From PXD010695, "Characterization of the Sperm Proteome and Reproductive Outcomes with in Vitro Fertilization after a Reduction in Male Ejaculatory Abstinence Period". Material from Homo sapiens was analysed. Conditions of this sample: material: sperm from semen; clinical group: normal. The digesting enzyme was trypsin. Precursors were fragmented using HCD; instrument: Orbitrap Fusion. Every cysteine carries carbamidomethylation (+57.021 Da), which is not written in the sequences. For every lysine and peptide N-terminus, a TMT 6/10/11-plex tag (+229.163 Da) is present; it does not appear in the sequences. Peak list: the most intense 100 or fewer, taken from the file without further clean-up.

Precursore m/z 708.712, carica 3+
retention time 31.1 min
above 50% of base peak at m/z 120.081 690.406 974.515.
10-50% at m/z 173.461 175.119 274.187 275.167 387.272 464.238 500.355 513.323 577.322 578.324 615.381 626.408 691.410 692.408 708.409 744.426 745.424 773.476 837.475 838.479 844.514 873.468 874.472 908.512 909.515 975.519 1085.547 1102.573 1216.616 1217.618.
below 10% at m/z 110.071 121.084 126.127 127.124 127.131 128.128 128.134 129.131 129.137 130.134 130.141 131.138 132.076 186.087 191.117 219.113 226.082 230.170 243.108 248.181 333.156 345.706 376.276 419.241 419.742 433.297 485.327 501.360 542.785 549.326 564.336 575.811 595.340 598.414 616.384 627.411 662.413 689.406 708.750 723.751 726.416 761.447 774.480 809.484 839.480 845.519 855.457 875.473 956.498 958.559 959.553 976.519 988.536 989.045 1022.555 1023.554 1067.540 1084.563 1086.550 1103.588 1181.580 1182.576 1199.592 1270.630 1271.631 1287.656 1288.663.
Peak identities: 175.119 [y1], 274.187 [y2], 387.272 [y3], 500.355 [y4], 615.381 [y5], 744.426 [y6], 873.468 [y7], 974.515 [y8], 1102.573 [y9], 1216.616 [y10], 1287.656 [y11], 464.238 [b2], 577.322 [b3], 690.406 [b4], 837.475 [b5], 908.512 [b6], 1022.555 [b7], 726.416 [y6-18], 855.457 [y7-18], 956.498 [y8-18], 1084.563 [y9-18], 1085.547 [y9-17], 542.785 [y9-18^2], 1199.592 [y10-17], 1270.630 [y11-17], 513.323 [b3-64], 626.408 [b4-64], 773.476 [b5-64], 844.514 [b6-64], 958.559 [b7-64], 549.326 [a3], 662.413 [a4], 809.484 [a5], 186.087 [internal AN], 191.117 [internal FA-28], 219.113 [internal FA], 243.108 [internal NQ], 333.156 [internal FAN], 120.081 [immonium F], 230.170 [cleaved tag], 126.127 [reporter], 127.124 [reporter], 127.131 [reporter], 128.128 [reporter], 128.134 [reporter], 129.131 [reporter], 129.137 [reporter], 130.134 [reporter], 130.141 [reporter], 131.138 [reporter], 121.084 [immonium F iso1], 501.360 [y4 iso1], 578.324 [b3 iso1], 616.384 [y5 iso1], 627.411 [b4-64 iso1], 691.410 [b4 iso1], 692.408 [b4 iso2], 745.424 [y6 iso1], 774.480 [b5-64 iso1], 838.479 [b5 iso1], 839.480 [b5 iso2], 845.519 [b6-64 iso1], 874.472 [y7 iso1], 875.473 [y7 iso2], 909.515 [b6 iso1], 975.519 [y8 iso1], 976.519 [y8 iso2], 1023.554 [b7 iso1], 1086.550 [y9-17 iso1], 1217.618 [y10 iso1], 1271.631 [y11-17 iso1], 1288.663 [y11 iso1]
Leading candidate: M[+15.9949]SLIFANQTEEDILVR (confident)
Mods: oxidation on M1
Molecular formula: C90[13C]4H155N22[15N]O30S
Calculated mass: 2123.1135 Da
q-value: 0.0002
From protein: NADH-cytochrome b5 reductase 2 (CYB5R2, Q6BCY4)
Order not shown by the fragments: M1-S2